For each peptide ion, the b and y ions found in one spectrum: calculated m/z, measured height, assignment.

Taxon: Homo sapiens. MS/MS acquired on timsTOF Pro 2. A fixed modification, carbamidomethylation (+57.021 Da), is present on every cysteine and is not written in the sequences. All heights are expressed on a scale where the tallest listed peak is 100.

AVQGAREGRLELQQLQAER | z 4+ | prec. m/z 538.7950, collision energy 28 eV
292.169 Th, 12 [b6^2+]
375.199 Th, 10 [y3]
463.252 Th, 38 [b9^2+]
503.257 Th, 45 [y4]
584.315 Th, 22 [b11^2+]
616.341 Th, 40 [y5]
640.857 Th, 32 [b12^2+]
704.886 Th, 100 [b13^2+]
744.400 Th, 9 [y6]
768.916 Th, 42 [b14^2+]
769.395 Th, 22 [b8]
825.458 Th, 49 [b15^2+]
872.458 Th, 41 [y7]
889.487 Th, 35 [b16^2+]

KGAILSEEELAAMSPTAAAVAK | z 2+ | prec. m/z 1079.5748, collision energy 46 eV
388.255 Th, 100 [y4]
459.293 Th, 21 [y5]
483.329 Th, 37 [b5]
530.330 Th, 54 [y6]
699.404 Th, 98 [b7]
728.430 Th, 39 [y8]
815.462 Th, 47 [y9]
946.503 Th, 37 [y10]
957.489 Th, 39 [b9]
1070.573 Th, 100 [b10]
1088.577 Th, 19 [y12]
1141.610 Th, 44 [b11]
1201.661 Th, 19 [y13]
1430.720 Th, 39 [b14]
1459.746 Th, 23 [y15]

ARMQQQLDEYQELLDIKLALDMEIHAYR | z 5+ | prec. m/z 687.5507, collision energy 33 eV
308.155 Th, 84 [b5^2+]
372.185 Th, 81 [b6^2+]
409.219 Th, 37 [y3]
428.727 Th, 43 [b7^2+]
460.226 Th, 11 [y7^2+]
487.245 Th, 100 [b4]
546.278 Th, 68 [y4]
574.282 Th, 33 [y9^2+]
609.800 Th, 20 [y10^2+]
615.303 Th, 63 [b5]
659.362 Th, 43 [y5]
730.390 Th, 33 [y12^2+]
743.362 Th, 13 [b6]
786.932 Th, 24 [y13^2+]
856.446 Th, 40 [b7]
873.928 Th, 11 [b14^2+]
900.987 Th, 27 [y15^2+]
919.445 Th, 20 [y7]
957.529 Th, 11 [y16^2+]
971.473 Th, 20 [b8]
1034.472 Th, 57 [y8]
1100.515 Th, 37 [b9]
1147.556 Th, 11 [y9]
1218.594 Th, 24 [y10]
1263.579 Th, 45 [b10]
1331.678 Th, 40 [y11]
1459.773 Th, 25 [y12]
1572.857 Th, 12 [y13]